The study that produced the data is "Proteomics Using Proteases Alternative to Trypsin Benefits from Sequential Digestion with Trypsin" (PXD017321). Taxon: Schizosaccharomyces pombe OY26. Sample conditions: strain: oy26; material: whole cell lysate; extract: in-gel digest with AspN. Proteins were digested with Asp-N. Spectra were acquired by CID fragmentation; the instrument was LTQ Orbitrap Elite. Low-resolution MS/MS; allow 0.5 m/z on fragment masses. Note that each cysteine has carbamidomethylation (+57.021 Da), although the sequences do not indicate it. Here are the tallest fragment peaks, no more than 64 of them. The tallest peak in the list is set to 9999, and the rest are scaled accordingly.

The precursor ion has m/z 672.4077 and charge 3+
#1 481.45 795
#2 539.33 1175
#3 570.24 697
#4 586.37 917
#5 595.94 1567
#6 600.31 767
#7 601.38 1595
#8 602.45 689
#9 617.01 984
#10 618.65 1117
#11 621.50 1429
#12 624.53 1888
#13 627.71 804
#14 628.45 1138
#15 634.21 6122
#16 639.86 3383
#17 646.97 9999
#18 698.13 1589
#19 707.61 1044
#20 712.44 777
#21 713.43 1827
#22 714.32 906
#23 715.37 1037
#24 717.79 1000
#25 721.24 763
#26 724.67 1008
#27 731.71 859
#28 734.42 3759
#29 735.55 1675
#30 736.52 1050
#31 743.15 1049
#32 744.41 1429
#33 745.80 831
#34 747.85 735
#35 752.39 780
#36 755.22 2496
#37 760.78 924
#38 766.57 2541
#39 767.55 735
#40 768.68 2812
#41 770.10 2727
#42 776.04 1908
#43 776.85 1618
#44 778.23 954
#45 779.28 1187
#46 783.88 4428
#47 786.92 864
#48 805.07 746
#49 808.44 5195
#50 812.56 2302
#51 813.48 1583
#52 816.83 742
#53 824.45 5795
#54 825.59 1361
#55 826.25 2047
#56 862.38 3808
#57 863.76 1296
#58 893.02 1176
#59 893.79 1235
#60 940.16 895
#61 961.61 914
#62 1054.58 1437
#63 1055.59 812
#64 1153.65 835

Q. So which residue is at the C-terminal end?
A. That is valine (V).

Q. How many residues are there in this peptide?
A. 17 amino acid residues.

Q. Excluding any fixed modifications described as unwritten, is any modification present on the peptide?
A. The answer is no.

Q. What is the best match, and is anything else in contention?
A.
1) DRISQLVLEVKIRPHLV, probability 0.99

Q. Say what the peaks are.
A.
634.21 y16^3
824.45 b14^2
862.38 y7
734.42 y6
776.04 b13^2
713.43 b6
735.55 y6 13C
698.13 b12^2
1054.58 b9
621.50 y5
893.02 b15^2
961.61 y8
714.32 b6 13C
1153.65 b10
1055.59 b9 13C
481.45 y8^2
600.31 b5

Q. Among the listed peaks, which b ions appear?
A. b5, b6, b9, b10, b12, b13, b14 and b15.

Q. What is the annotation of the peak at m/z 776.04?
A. m/z 776.04 corresponds to b13^2, i.e. the first 13 residues (DRISQLVLEVKIR), charge 2+.

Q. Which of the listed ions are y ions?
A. y5, y6, y7, y8 and y16.